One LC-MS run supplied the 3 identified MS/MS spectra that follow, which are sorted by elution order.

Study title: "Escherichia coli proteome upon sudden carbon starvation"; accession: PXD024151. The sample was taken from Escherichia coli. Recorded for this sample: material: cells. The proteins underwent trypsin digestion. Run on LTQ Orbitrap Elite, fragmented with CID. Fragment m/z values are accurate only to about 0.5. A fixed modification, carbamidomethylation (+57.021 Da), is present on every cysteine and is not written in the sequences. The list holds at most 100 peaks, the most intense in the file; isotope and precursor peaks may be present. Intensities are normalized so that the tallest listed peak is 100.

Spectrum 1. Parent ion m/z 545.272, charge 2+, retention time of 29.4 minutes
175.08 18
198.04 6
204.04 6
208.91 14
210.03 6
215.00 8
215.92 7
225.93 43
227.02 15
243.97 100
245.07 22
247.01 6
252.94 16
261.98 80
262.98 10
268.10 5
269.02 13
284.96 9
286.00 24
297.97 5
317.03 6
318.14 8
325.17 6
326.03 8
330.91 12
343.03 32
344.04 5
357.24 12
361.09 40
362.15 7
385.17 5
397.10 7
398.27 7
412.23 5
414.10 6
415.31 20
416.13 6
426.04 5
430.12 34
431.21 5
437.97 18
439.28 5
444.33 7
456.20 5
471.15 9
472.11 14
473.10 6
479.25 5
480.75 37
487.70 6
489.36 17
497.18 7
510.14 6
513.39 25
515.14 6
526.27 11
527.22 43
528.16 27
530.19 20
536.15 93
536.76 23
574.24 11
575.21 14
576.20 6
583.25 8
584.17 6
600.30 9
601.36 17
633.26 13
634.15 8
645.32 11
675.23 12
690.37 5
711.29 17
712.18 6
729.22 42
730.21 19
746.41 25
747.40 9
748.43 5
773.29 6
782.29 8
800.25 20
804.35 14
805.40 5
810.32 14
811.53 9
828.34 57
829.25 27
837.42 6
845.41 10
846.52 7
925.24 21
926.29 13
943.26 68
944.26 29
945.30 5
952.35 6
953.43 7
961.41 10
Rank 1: EREWQVDK, 99%
Identified fragments: 261.98 y2, 361.09 y3, 489.36 y4, 675.23 y5, 804.35 y6, 480.75 y7²⁺, 286.00 b2, 601.36 b4, 729.22 b5, 828.34 b6, 943.26 b7, 471.15 y4-H2O, 268.10 b2-H2O, 269.02 b2-NH3, 397.10 b3-H2O, 583.25 b4-H2O, 711.29 b5-H2O, 810.32 b6-H2O, 925.24 b7-H2O, 536.15 precursor-H2O²⁺, 362.15 y3 M+1, 730.21 b5 M+1, 805.40 y6 M+1, 829.25 b6 M+1, 944.26 b7 M+1

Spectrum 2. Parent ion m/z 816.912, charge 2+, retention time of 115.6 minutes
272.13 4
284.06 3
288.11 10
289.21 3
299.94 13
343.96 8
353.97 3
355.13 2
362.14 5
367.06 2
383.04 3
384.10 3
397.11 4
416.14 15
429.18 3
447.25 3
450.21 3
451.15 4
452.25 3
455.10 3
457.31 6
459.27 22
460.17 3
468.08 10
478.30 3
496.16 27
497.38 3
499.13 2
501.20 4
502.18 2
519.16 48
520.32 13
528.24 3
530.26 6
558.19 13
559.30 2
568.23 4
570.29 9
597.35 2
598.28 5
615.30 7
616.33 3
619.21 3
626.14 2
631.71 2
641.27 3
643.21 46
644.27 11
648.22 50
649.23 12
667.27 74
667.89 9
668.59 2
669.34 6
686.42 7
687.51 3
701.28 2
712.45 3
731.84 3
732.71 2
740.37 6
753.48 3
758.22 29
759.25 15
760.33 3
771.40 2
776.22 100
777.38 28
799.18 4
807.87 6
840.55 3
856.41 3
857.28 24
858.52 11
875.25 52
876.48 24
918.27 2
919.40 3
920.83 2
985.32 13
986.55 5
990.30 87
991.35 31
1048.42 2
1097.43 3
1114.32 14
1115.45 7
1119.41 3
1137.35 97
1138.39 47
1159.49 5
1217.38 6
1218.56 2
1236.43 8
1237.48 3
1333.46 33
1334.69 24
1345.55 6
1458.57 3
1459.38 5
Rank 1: WTPDDEM(ox)VLNKLR, 90%
Identified fragments: 416.14 y3, 530.26 y4, 643.21 y5, 615.30 b5, 990.30 b8, 1217.38 b10, 1458.57 b12, 558.19 y9-H2O²⁺, 367.06 b3-H2O, 288.11 y2 or b2, 616.33 b5 M+1, 644.27 y5 M+1, 991.35 b8 M+1, 1218.56 b10 M+1

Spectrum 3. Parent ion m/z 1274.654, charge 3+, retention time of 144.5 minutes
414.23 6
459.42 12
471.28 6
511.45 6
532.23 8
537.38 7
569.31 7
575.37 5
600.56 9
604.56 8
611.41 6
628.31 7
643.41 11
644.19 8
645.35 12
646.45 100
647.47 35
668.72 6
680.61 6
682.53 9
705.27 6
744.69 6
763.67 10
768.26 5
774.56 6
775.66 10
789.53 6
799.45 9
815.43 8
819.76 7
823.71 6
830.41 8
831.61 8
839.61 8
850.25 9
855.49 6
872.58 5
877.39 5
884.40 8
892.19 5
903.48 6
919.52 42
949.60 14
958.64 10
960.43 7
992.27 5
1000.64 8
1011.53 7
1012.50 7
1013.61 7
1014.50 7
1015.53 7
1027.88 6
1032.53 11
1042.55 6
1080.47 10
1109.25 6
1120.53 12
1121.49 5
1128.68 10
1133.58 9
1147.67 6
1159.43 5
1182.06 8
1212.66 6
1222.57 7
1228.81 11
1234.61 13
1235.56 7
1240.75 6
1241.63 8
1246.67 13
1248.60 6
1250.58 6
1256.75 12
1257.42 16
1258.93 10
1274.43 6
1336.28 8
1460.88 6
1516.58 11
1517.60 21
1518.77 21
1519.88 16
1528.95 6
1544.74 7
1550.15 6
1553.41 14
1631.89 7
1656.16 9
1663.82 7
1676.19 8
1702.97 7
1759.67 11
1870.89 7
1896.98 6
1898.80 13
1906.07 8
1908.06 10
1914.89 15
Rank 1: TSGLLGEQYLALNVGFEDPELGTAILKDGDTIQDTK, 90%
Identified fragments: 705.27 y6, 877.39 y8, 1120.53 y10, 1914.89 y18, 1015.53 y19²⁺, 1080.47 y20²⁺, 1182.06 y22²⁺, 1676.19 y31²⁺, 1133.58 b11, 1246.67 b12, 1516.58 b15, 1663.82 b16, 1908.06 b18, 1896.98 y18-H2O, 1336.28 y25-H2O²⁺, 949.60 b9 or y18-NH3²⁺, 1121.49 y10 M+1